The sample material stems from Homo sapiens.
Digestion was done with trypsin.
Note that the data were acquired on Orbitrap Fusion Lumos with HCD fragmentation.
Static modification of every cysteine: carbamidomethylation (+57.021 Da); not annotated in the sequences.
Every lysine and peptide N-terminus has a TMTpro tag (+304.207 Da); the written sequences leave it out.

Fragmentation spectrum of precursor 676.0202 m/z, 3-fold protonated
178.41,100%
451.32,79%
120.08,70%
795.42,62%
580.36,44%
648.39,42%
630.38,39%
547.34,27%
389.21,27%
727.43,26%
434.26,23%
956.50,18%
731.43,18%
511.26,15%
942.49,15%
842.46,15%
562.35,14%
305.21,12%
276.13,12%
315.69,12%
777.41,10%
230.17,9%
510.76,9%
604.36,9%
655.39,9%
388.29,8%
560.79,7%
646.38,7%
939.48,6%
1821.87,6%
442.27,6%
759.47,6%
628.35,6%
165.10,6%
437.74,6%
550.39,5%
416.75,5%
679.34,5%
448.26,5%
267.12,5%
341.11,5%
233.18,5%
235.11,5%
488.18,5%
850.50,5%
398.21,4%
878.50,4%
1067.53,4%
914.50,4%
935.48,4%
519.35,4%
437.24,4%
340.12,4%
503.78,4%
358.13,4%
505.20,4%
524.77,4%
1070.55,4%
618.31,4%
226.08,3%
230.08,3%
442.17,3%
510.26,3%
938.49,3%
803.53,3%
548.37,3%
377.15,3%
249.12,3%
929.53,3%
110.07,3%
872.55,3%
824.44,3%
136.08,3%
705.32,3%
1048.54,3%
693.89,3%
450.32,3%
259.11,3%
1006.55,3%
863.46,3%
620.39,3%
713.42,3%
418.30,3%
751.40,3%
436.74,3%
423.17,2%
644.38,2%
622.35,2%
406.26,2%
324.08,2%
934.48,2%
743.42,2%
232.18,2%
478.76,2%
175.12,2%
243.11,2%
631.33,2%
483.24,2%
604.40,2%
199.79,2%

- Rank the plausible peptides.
  ELTM(ox)FQNDFEK (99%)

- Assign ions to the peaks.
  451.32 (y1), 580.36 (y2), 727.43 (y3), 842.46 (y4), 956.50 (y5), 478.76 (y5 2+), 434.26 (b1), 547.34 (b2), 648.39 (b3), 795.42 (b4), 942.49 (b5), 1070.55 (b6), 562.35 (y2-H2O), 824.44 (y4-H2O), 938.49 (y5-H2O), 939.48 (y5-NH3), 1067.53 (y6-NH3), 630.38 (b3-H2O), 731.43 (b4-CH4SO), 777.41 (b4-H2O), 878.50 (b5-CH4SO), 1006.55 (b6-CH4SO), 406.26 (a1), 519.35 (a2), 620.39 (a3), 914.50 (a5), 230.08 (int ND), 243.11 (int QN), 276.13 (int FQ), 358.13 (int QND), 377.15 (int NDF), 423.17 (int M(ox)FQ), 505.20 (int FQND), 120.08 (imm(F)), 305.21 (intact tag)

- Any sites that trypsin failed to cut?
  Zero.

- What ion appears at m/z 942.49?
  That peak, m/z 942.49, is b5: the first 5 residues (ELTMF), charge 1+.

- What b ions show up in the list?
  b1, b2, b3, b4, b5 and b6.